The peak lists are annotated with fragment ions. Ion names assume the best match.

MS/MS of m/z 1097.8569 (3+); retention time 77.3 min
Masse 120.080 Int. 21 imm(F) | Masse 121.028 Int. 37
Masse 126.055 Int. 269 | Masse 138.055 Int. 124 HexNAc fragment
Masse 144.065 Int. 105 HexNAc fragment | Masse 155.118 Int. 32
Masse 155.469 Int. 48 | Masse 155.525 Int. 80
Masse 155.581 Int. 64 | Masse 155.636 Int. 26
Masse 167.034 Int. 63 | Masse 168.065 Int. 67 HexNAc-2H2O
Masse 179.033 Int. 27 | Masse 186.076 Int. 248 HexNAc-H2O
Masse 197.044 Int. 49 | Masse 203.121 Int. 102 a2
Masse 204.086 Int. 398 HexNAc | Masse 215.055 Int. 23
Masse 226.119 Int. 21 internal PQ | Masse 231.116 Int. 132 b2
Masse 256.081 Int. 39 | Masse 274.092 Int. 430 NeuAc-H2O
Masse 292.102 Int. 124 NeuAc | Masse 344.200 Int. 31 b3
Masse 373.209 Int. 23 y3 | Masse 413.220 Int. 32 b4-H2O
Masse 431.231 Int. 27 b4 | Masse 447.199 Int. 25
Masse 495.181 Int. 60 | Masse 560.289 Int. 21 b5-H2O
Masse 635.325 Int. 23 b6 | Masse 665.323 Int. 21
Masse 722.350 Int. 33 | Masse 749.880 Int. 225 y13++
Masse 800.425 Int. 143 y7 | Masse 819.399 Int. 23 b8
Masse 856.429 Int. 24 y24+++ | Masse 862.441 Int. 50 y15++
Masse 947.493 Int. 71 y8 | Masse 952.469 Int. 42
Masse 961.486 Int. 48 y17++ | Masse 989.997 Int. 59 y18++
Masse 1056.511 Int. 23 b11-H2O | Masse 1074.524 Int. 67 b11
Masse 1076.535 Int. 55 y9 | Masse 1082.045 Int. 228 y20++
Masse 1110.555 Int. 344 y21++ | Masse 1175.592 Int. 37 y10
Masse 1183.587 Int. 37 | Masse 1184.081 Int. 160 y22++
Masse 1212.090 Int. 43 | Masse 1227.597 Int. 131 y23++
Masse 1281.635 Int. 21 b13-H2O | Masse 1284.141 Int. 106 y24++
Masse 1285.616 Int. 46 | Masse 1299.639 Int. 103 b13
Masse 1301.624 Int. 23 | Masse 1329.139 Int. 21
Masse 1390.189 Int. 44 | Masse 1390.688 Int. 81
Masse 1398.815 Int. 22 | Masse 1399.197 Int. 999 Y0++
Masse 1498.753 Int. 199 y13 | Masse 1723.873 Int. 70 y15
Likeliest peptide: VMLSFGPSGPTPQPPEVEFPSSRPEK with O-linked sugar of composition HexNAc1NeuAc1 (+494.175 Da) (unlocalised) 0.90

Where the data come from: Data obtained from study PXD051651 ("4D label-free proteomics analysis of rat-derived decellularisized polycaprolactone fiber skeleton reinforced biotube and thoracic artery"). Organism: Rattus norvegicus. The sample: material: decellularized polycaprolactone fiber reinforced biotube. The protein sample was treated with trypsin for digestion. Mass spectrometer: Orbitrap Fusion. Fragmentation method: HCD.